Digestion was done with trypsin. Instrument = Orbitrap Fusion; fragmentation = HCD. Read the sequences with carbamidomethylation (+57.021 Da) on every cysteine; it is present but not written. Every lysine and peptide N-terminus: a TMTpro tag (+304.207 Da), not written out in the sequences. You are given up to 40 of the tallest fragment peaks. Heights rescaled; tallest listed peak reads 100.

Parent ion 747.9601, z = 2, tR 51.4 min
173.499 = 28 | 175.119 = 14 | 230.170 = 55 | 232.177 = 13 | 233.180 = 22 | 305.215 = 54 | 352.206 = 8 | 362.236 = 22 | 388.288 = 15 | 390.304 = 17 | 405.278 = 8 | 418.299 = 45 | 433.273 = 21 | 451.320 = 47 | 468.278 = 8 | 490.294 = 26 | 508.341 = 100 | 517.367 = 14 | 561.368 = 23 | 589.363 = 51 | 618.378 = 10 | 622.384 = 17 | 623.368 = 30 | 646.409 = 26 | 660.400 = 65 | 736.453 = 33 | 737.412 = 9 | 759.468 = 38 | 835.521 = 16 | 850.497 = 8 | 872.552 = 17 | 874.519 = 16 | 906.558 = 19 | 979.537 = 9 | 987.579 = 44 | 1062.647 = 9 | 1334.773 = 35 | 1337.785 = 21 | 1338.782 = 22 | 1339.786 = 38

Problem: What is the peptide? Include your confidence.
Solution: GAGVAVLDGK, very high, 99%

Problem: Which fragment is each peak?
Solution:
508.341 y2+
660.400 b5+
305.215 intact tag
589.363 b4+
451.320 y1+
987.579 b8+
759.468 b6+
736.453 y4+
623.368 y3+
490.294 b3+
561.368 a4+
362.236 b1+
433.273 b2+
906.558 y6+
872.552 b7+
835.521 y5+
1062.647 y8+
405.278 a2+
Further peaks fit a co-eluting peptide: LVEIDNGK/2 at m/z 748.45, with b2+ 517.367, y3+ 622.384, b3+ 646.409, y4+ 737.412, y5+ 850.497, b5+ 874.519, y6+ 979.537